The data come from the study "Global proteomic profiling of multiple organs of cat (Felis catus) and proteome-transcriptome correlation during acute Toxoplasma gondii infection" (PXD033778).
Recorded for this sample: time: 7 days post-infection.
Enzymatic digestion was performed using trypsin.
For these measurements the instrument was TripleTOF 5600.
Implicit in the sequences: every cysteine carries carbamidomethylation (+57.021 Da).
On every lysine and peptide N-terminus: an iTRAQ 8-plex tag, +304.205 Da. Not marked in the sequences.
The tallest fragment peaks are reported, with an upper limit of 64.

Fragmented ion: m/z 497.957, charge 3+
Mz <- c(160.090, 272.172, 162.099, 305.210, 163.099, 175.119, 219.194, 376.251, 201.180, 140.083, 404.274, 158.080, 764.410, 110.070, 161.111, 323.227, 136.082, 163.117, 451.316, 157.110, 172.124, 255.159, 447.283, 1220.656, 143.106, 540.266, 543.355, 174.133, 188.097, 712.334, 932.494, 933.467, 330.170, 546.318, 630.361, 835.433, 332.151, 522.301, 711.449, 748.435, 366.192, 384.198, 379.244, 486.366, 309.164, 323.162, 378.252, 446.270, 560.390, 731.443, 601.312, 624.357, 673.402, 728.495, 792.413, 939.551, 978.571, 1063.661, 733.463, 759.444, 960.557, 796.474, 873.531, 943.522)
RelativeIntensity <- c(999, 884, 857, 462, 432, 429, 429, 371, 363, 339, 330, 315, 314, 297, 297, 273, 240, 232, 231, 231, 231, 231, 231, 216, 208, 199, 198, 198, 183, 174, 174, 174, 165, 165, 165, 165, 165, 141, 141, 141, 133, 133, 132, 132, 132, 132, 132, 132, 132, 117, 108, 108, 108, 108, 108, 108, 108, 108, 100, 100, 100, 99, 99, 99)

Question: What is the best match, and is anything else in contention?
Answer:
* VRPAYSLEPR, 0.99

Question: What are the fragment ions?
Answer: {"157.11": "y1-H2O", "175.12": "y1", "272.17": "y2", "404.27": "b1", "446.27": "b5^2", "543.36": "b2-NH3", "560.39": "b2", "711.45": "b4-NH3", "835.43": "y7", "873.53": "b5-H2O", "932.49": "y8", "960.56": "b6-H2O", "978.57": "b6"}

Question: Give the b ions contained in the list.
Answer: b1, b2, b5 and b6.